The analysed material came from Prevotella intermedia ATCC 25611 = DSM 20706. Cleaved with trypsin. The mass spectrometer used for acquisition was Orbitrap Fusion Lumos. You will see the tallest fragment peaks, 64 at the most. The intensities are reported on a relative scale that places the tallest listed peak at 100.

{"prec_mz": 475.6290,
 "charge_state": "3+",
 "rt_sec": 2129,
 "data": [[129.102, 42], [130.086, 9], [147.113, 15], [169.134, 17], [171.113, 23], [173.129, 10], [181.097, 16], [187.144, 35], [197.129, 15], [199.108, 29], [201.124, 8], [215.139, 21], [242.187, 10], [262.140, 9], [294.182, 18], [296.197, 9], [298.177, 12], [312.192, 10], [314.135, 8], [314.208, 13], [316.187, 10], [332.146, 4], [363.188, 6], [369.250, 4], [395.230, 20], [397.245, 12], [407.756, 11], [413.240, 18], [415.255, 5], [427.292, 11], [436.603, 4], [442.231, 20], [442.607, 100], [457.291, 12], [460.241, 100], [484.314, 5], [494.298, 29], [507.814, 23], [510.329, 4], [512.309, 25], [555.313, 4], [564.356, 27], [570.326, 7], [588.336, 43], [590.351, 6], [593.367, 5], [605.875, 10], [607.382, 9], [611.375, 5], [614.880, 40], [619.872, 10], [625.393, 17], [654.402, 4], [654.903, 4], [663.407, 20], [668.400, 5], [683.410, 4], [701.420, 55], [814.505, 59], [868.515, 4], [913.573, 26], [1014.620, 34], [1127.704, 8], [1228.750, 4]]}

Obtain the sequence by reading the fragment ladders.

The precursor ion at m/z 475.6290 carries charge 3+, so its neutral mass is 1423.865 Da.

Starting from water plus a proton (19.018), the y series reads from the C-terminus:
y1 147.113: +128.095 = K
y2 262.140: +115.027 = D
y3 363.188: +101.048 = T
y4 460.241: +97.053 = P
y5 588.336: +128.095 = K
y6 701.420: +113.084 = L/I
y7 814.505: +113.085 = L/I
y8 913.573: +99.068 = V
y9 1014.620: +101.047 = T
y10 1127.704: +113.084 = L/I
y11 1228.750: +101.046 = T
Last y -> MH+ (whole peptide): 196.12 = a gap that could be P + V

b series, N-terminal residue first, counted from a proton (1.007):
b2 197.129: +196.122 = a gap that could be P + V
b3 298.177: +101.048 = T
b5 512.309: +214.132 = a gap that could be L/I + T
b6 611.375: +99.066 = V

From these steps alone: [196.122]TLTVLLKPTDK. Mass does not tell L from I, so L stands for either.

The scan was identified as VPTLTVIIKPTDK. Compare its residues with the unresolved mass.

The gap of 196.122 is VP, calculated 196.121.
Peptide mass: 1423.865 Da (calculated).

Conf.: confident, 99%
Labelled peaks: 460.241 (y4); 442.607 (y12^3); 814.505 (y7); 701.420 (y6); 588.336 (y5); 129.102 (y1-H2O); 614.880 (y11^2); 187.144 (int TL-CO); 1014.620 (y9); 494.298 (b5-H2O); 199.108 (int PT); 564.356 (y10^2); 913.573 (y8); 512.309 (b5); 507.814 (y9^2); 171.113 (int PT-CO); 215.139 (int TL); 442.231 (y4-H2O); 663.407 (y12^2); 413.240 (int PTLT); 294.182 (int PTL-H2O); 169.134 (a2); 625.393 (int PTLTVI); 181.097 (int PT-H2O); 147.113 (y1); 197.129 (b2); 314.208 (int LTV); 457.291 (y8^2); 298.177 (b3); 407.756 (y7^2); 427.292 (int LTVI); 312.192 (int PTL); 316.187 (int TLT); 605.875 (y11-H2O^2); 242.187 (int IK); 173.129 (int TV-CO); 296.197 (int LTV-H2O); 130.086 (y1-NH3); 262.140 (y2); 201.124 (int TV); 1127.704 (y10); 314.135 (int PTD); 570.326 (y5-H2O); 363.188 (y3); 415.255 (int TLTV); 484.314 (a5); 593.367 (b6-H2O); 611.375 (b6); 683.410 (y6-H2O); 1228.750 (y11); 654.903 (y12-H2O^2 isotope); 654.402 (y12-H2O^2)